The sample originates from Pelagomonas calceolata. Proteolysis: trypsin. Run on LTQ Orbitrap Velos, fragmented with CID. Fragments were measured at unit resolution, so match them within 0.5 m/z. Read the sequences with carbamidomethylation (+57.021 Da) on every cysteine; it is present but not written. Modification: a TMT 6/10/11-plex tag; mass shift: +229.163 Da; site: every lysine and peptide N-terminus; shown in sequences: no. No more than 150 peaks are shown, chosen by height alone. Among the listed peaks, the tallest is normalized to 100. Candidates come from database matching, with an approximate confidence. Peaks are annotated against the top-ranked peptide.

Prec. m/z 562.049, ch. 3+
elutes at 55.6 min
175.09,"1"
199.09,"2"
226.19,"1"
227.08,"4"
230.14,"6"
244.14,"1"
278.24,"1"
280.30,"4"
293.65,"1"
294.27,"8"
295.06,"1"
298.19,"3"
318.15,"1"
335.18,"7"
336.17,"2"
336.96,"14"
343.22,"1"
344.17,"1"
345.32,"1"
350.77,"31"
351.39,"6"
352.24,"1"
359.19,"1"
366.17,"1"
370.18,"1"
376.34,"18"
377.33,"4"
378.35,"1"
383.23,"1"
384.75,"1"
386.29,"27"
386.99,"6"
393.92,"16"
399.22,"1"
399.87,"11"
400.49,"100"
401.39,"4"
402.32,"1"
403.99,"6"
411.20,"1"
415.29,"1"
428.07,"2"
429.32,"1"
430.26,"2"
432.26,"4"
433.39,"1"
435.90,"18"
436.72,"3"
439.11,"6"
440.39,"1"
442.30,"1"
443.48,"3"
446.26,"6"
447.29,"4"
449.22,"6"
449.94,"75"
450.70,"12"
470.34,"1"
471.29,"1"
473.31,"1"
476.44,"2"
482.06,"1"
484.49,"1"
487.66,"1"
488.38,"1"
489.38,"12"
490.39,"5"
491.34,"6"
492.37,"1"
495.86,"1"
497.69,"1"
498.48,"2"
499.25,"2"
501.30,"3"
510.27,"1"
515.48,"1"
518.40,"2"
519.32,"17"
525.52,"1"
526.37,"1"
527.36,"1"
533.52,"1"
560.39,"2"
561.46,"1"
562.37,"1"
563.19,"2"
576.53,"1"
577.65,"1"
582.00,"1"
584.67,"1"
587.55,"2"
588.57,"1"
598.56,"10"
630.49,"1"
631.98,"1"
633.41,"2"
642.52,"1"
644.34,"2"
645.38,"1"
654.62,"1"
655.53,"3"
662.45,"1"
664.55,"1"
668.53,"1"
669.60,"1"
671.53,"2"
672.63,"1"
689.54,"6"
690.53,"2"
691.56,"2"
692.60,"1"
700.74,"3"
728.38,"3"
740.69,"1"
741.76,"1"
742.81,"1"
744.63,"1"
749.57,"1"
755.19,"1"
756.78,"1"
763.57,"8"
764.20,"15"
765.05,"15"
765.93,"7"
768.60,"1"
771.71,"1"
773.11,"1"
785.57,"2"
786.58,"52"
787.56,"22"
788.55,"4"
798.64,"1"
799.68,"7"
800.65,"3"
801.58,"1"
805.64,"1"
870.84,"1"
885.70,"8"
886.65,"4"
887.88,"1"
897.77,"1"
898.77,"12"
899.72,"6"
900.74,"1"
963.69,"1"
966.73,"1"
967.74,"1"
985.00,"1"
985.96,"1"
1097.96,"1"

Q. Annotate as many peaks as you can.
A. 376.34 y(1) +K, 489.38 y(2) +L, 689.54 y(4) +EA, 786.58 y(5) +P, 393.92 y(5)++, 885.70 y(6) +V, 443.48 y(6)++, 587.55 b(1) +K, 294.27 b(1)++, 350.77 b(2)++ +L, 799.68 b(3) +V, 400.49 b(3)++, 898.77 b(4) +V, 449.94 b(4)++, 498.48 b(5)++ +P, 598.56 b(7)++ +EA, 377.33 y(1) M+1, 490.39 y(2) M+1, 588.57 b(1) M+1, 690.53 y(4) M+1, 787.56 y(5) M+1, 800.65 b(3) M+1, 886.65 y(6) M+1, 899.72 b(4) M+1

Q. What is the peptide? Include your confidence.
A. {"KLVVPEALK": "99%"}

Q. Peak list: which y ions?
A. y1, y2, y4, y5 and y6.

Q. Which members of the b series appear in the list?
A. b1, b2, b3, b4, b5 and b7.

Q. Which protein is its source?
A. 60S ribosomal protein L13a (PCAL00307_LOCUS20753, A0A7S4A6M8), residues 117 to 125.